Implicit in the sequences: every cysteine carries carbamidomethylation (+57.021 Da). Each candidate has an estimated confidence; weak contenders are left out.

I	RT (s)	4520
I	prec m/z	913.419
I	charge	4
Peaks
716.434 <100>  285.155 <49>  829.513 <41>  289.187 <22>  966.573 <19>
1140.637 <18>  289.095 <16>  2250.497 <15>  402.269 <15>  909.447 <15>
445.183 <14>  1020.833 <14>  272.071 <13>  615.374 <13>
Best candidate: GVQCEEEEEEKKDSGVASTEDSSSSHITAAALAAK
Posterior probability: 90%
Also possible: none
Molecular formula: C147H240N42O64S; Calculated monoisotopic mass: 3649.6537 Da; Share of listed intensity explained: 85%; Backbone bonds with an ion: 9 of 34; Protein: Gephyrin (Gphn, Q8BUV3); Species: Mus musculus; Precursor neutral mass: 3649.647 Da; Residues the ladder does not order: G1-Q3, E5-V16, A17-S23, T28-A31, A33-K35
Fragment matches: 285.155 (b3+), 289.095 (int QC), 289.187 (y3+), 402.269 (y4+), 445.183 (b4+), 716.434 (y8+), 829.513 (y9+), 909.447 (y19++), 966.573 (y10+), 1140.637 (y12+)

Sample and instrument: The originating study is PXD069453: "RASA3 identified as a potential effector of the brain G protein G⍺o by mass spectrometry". The sample comes from Mus musculus. Conditions of this sample: material: whole brain lysate immunoprecipitate; treatment: anti-Gαo IP, GTPγS; dose: 100 µM nucleotide; extract: gel plug in-gel tryptic digest. Protein digestion was performed with trypsin. The experiment used Q Exactive Plus as its mass spectrometer.